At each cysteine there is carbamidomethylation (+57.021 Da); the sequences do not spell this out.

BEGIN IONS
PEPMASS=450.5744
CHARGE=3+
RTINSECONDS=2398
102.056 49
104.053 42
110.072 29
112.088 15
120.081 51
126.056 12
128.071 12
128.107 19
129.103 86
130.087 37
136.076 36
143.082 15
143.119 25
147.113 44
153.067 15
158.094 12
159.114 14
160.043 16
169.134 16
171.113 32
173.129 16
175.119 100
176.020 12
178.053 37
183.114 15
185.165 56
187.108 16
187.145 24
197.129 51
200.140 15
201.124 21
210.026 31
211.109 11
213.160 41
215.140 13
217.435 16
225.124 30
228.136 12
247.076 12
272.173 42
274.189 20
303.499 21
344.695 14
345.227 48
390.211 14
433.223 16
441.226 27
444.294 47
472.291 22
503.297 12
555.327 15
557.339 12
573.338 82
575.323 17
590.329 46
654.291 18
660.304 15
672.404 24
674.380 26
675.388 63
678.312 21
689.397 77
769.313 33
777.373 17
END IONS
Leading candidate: AKFDESVEVAVR
Est. probability: 99%
Calculated monoisotopic mass: 1348.6987 Da; Precursor mass error: +2.0 ppm; Cleavages seen: 7 of 11; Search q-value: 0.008; Protein: Large ribosomal subunit protein uL1 (rplA, A0ABT6T9A1); Position in protein: 36-47
Fragment matches: immonium E 102.056, immonium R-NH3 112.088, immonium F 120.081, y_1-NH3 158.094, y_1 175.119, b_2-NH3 183.114, b_2 200.140, y_2 274.189, y_3 345.227, y_4 444.294, y_5-H2O 555.327, y_5 573.338, b_6-H2O 660.304, y_6 672.404, b_6 678.312, b_7 777.373

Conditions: The sample was sourced from Cohnella sp. Recorded for this sample: strain: 56 VKM B-36720; genome: JAZDQE000000000; material: culture supernatant (secretome); extract: in-gel tryptic digest. The peptides come from proteins digested with trypsin. Recorded with HCD fragmentation (instrument: Q Exactive HF).